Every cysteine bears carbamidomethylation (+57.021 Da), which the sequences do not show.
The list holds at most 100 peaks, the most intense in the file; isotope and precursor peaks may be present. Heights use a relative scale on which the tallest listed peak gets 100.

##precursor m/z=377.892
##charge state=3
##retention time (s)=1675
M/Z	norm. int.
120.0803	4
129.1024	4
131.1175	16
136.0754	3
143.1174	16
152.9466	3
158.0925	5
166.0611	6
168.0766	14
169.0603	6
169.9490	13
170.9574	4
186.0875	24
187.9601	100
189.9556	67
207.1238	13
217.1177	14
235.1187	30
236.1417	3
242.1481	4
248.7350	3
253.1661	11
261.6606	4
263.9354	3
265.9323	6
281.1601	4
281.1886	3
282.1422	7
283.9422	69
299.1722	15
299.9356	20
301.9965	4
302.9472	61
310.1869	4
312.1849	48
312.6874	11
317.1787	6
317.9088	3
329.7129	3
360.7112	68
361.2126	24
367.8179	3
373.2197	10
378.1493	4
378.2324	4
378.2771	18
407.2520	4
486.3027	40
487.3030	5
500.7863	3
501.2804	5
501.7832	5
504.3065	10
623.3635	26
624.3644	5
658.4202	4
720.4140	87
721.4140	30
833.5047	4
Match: IQGIPHLRPT
Confidence: almost certain, 98%
Next best: nothing close
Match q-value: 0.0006
Source protein: Large ribosomal subunit protein eL34y (RPL34B, Q9FE65)
Taxon: Arabidopsis thaliana
Observed mass: 1130.654 Da
Order taken from the database: I1-Q2, P9-T10
Ions assigned:
  217.1177 y2
  242.1481 b2
  281.1601 b3-H2O
  282.1422 b3-NH3
  299.1722 b3
  312.1849 y5++
  312.6874 y5++ isotope
  360.7112 y6++
  361.2126 y6++ isotope
  373.2197 y3
  407.2520 internal HLR
  486.3027 y4
  487.3030 y4 isotope
  500.7863 y9-H2O++
  501.2804 y9-NH3++
  501.7832 y9-NH3++ isotope
  504.3065 internal PHLR
  623.3635 y5
  624.3644 y5 isotope
  720.4140 y6
  721.4140 y6 isotope
  833.5047 y7

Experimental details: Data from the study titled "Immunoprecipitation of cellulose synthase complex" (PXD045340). The origin of the sample is Arabidopsis thaliana. Conditions of this sample: material: seedlings; genotype: expressing LTi6b-GFP; treatment: control bait LTi6b-GFP; time: 10 days old; extract: GFP-Trap immunoprecipitation, on-bead trypsin digest. Digest: trypsin. Acquisition: HCD on Q Exactive.